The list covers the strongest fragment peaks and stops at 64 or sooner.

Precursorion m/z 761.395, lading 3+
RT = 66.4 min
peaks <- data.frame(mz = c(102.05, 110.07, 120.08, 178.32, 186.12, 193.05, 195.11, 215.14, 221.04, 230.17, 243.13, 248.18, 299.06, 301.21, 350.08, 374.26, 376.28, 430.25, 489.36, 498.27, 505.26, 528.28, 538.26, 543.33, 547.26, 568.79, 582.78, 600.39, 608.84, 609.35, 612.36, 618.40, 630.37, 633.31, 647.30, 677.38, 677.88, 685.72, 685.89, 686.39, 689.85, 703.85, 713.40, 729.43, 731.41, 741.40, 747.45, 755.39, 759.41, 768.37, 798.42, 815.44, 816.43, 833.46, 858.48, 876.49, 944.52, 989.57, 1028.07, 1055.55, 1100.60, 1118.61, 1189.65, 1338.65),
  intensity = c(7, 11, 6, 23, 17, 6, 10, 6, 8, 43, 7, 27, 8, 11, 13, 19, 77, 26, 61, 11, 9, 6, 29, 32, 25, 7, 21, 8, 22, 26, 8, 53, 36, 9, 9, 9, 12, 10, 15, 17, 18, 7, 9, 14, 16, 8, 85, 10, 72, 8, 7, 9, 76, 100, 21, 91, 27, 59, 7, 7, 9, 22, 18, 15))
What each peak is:
376.28 → y1
489.36 → y2
618.40 → y3
747.45 → y4
876.49 → y5
989.57 → y6
1118.61 → y7
1189.65 → y8
1338.65 → y9
944.52 → b7
547.26 → b8++
582.78 → b9++
647.30 → b10++
703.85 → b11++
768.37 → b12++
600.39 → y3-H2O
729.43 → y4-H2O
858.48 → y5-H2O
1100.60 → y7-H2O
538.26 → b8-H2O++
755.39 → prec-H2O+++
193.05 → internal C[Methylthio]A-CO
215.14 → internal EL-CO
221.04 → internal C[Methylthio]A
243.13 → internal EL
350.08 → internal C[Methylthio]AE
102.05 → imm(E)
230.17 → cleaved tag
Best candidate: AELSEGK[TMT6plex]C[Methylthio]AELEEELK[TMT6plex] [0.99]
Elemental formula: C91[13C]8H166N20[15N]2O34S2
Calculated mass: 2281.1587 Da
Backbone bonds with an ion: 9 of 15
Protein match: Tropomyosin alpha-1 chain (Tpm1, P58771)
Protein positions: 183-198
Species: Mus musculus
Measured neutral mass: 2281.163 Da
Residues whose order the peaks leave open: A1-K7

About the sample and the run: Organism of origin: Mus musculus. Conditions of this sample: strain: C57BL/6J; material: quadriceps muscle; extract: TiO2 phosphopeptide enrichment (acetyl-lysine flow-through); sex: male; mixed groups: young, aged, aged + Corylin, pooled reference. Proteolytic enzyme: trypsin. The instrument used was Orbitrap Fusion Lumos.